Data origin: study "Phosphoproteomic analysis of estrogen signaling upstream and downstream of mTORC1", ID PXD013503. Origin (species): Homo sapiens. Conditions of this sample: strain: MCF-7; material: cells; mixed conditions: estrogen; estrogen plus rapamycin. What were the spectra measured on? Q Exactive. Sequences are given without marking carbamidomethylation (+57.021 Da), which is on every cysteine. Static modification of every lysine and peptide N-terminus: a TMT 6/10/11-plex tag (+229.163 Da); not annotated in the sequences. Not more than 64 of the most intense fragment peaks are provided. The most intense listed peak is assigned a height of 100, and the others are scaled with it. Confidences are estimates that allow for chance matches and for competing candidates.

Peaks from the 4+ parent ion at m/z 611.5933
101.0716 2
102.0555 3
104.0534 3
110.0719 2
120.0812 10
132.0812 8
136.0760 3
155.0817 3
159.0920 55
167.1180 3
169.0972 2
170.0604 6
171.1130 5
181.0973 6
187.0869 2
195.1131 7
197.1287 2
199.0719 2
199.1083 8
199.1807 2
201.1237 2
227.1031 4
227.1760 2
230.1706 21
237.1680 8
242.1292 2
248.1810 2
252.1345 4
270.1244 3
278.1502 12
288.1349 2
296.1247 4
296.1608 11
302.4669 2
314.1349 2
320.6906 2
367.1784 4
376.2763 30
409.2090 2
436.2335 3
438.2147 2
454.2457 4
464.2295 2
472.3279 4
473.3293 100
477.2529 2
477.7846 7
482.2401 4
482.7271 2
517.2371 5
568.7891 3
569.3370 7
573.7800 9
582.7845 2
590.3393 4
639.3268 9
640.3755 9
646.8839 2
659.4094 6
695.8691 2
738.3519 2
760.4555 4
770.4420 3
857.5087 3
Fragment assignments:
102.0555: immonium E
159.0920: immonium W
167.1180: internal PP-CO
169.0972: internal AP
171.1130: internal PT-CO
181.0973: internal PT-H2O
195.1131: internal PP
197.1287: internal VP
199.1083: internal PT
199.1807: internal IL-CO
201.1237: internal SI
227.1031: internal PE
227.1760: internal IL
230.1706: intact tag
237.1680: y2++
270.1244: internal TW-H2O
278.1502: internal PPT-H2O
288.1349: internal TW
296.1247: internal PES-H2O
296.1608: internal PPT
314.1349: internal PES
320.6906: b4-H3PO4++
376.2763: y1
473.3293: y2
477.2529: b7-H3PO4++
477.7846: y6++
482.2401: internal PPTW
482.7271: b6++
517.2371: b7-H2O++
569.3370: b3-H3PO4
573.7800: b8-H2O++
582.7845: b8++
590.3393: b9-H3PO4++
639.3268: b9++
640.3755: b4-H3PO4
646.8839: b10-H3PO4++
659.4094: y3
695.8691: b10++
738.3519: b4
760.4555: y4
857.5087: y5
Leading candidate: RNS(+79.97)APESILLVPPTWPK, 95%
Elemental formula: C104[13C]8H182N25[15N]2O31P
Calculated mass: 2442.3442 Da
Matched intensity: 83%
Cleavages seen: 11 of 16
Neutral mass: 2442.344 Da
Stretches of unproven order: R1-A4, P5-E6, S7-I8